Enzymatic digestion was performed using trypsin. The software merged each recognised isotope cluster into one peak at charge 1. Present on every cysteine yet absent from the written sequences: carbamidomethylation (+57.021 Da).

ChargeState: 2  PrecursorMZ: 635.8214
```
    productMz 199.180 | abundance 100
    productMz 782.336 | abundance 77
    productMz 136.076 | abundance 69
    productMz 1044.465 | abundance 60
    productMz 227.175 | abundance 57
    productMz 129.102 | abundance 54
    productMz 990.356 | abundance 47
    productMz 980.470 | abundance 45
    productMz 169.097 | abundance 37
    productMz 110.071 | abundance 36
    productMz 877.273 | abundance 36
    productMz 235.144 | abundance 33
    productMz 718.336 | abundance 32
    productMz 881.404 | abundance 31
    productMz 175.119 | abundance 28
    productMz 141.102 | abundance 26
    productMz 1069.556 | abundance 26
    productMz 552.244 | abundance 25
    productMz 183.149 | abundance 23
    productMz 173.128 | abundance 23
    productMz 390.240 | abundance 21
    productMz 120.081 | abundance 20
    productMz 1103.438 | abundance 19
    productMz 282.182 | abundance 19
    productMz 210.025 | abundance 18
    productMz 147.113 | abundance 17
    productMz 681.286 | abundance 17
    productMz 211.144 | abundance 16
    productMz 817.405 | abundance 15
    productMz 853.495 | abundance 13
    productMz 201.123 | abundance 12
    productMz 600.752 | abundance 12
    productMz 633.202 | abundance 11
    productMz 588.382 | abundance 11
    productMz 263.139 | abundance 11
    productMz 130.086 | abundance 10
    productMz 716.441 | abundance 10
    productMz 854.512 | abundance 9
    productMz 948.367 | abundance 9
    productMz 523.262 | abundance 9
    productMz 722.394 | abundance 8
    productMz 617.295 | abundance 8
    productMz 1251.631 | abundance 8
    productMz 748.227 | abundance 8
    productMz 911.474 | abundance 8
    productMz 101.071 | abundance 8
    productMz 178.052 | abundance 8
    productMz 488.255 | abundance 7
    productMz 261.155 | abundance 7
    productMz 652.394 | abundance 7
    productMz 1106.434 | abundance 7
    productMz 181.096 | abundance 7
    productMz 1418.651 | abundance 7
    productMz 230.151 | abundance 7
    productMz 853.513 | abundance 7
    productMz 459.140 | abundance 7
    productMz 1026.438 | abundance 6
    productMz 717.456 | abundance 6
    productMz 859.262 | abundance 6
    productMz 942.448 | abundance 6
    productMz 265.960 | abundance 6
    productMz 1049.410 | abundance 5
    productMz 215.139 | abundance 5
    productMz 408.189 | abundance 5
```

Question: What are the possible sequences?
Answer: LIYVTEGSM(ox)NK [confident]

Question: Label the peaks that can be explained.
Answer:
- 129.10: y1-H2O
- 130.09: y1-NH3
- 136.08: imm. Y
- 147.11: y1
- 199.18: a2
- 227.18: b2
- 261.16: y2
- 390.24: b3
- 408.19: y3
- 552.24: y5
- 681.29: y6
- 718.34: y7-CH4SO
- 782.34: y7
- 817.41: y8-CH4SO
- 881.40: y8
- 980.47: y9-CH4SO
- 1044.47: y9

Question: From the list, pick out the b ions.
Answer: b2 and b3.

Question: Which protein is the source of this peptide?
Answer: spermatogenesis associated Glutamate (E)-rich protein 4B (Speer4b, Q9D9F7), residues 89 to 99; the same sequence is also encoded elsewhere (other genes: 17).